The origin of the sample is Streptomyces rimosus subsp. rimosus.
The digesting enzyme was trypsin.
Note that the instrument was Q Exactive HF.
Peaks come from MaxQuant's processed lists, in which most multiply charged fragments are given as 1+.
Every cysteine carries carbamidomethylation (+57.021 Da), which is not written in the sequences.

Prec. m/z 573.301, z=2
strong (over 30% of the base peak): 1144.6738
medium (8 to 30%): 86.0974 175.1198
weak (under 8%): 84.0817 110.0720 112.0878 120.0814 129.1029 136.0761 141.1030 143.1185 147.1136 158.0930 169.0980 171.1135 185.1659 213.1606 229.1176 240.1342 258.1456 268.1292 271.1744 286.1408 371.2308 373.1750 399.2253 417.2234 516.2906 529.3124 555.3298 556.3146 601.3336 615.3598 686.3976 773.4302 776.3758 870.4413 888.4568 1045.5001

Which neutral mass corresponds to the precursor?
Multiplying (m/z − 1.00728) by 2 gives a neutral mass of 1144.587 Da.

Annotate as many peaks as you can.
86.0974 [L/I immonium], 175.1198 [y1+], 888.4568 [y8+], 773.4302 [y7+], 516.2906 [y4+], 615.3598 [y5+], 686.3976 [y6+], 417.2234 [y3+], 258.1456 [b3+], 286.1408 [internal GLD], 158.0930 [y1-NH3+], 112.0878 [R-NH3 immonium], 240.1342 [b3-H2O+], 870.4413 [y8-H2O+], 373.1750 [b4+]

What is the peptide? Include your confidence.
SGLDSAVVNQR (confidence 0.99)

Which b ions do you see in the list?
b3 and b4.

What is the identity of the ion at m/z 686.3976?
Assignment for m/z 686.3976: y6+, i.e. the last 6 residues (AVVNQR), charge 1+.